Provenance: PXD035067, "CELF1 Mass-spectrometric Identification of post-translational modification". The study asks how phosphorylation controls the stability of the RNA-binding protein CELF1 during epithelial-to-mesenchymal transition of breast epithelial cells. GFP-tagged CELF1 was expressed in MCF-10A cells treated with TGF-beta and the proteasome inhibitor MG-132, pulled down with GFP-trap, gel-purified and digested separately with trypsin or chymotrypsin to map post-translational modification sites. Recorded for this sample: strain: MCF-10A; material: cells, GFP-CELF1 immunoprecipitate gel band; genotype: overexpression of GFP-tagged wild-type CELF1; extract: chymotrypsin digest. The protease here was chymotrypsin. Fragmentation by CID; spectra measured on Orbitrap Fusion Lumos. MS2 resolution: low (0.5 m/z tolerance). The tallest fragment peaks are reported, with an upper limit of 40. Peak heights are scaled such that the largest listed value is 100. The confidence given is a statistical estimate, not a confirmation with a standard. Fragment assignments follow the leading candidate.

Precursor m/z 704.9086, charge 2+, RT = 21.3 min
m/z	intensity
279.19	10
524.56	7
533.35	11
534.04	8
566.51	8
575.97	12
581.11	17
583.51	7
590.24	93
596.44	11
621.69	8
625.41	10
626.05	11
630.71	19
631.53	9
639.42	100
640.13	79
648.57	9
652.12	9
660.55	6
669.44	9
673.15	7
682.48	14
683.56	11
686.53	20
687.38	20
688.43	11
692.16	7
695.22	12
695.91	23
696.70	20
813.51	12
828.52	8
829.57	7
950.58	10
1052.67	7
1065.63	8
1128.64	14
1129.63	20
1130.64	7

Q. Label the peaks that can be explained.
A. 596.44 y5+, 1052.67 y9+, 813.51 b7+, 950.58 b8+ +H, 1065.63 b9+ +D, 533.35 b9++, 590.24 b10++ +I, 639.42 b11++ +V, 682.48 b6-H2O+, 695.91 p-H2O++

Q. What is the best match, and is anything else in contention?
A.
1. KLDKSQIHDIVL [very high]

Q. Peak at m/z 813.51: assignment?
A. Ion: b7+. m/z: 813.51. Corresponds to the first 7 residues (KLDKSQI), charge 1+.

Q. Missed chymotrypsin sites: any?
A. 1: after L2.